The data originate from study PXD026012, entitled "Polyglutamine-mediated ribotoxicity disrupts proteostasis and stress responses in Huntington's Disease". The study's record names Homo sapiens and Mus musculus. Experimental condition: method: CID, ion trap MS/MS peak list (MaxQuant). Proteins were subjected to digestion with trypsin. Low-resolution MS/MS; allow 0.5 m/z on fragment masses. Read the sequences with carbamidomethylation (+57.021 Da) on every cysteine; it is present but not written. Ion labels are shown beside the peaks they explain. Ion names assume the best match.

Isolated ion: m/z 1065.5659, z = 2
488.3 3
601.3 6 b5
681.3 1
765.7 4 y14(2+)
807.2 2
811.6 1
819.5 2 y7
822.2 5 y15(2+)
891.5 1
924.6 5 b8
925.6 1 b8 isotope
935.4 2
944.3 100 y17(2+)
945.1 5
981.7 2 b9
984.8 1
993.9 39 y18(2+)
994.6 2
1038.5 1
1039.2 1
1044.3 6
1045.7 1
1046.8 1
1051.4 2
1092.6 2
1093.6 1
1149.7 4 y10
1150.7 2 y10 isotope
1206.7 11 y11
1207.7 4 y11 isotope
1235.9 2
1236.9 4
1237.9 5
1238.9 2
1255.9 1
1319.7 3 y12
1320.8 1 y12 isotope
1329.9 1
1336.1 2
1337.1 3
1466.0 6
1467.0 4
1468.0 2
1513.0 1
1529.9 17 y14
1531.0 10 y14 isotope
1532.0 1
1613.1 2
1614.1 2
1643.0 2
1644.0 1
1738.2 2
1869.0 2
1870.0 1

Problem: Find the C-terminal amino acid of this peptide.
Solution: Arginine (R).

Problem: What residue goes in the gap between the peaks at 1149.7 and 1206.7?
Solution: The separation is 57.0, consistent with glycine (G) at residue mass 57.0.

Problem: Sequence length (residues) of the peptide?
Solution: Peptide length = 19 residues.

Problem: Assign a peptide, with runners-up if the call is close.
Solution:
* (+43.01)-TVPFLPLLGGCIDDTILSR, fairly high, 90%

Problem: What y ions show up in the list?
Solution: y7, y10, y11, y12, y14, y15, y17 and y18.

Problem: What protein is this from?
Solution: Large ribosomal subunit protein uL10m (MRPL10, Q7Z7H8, Homo sapiens), residues 170 to 188.

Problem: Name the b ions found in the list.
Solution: b5, b8 and b9.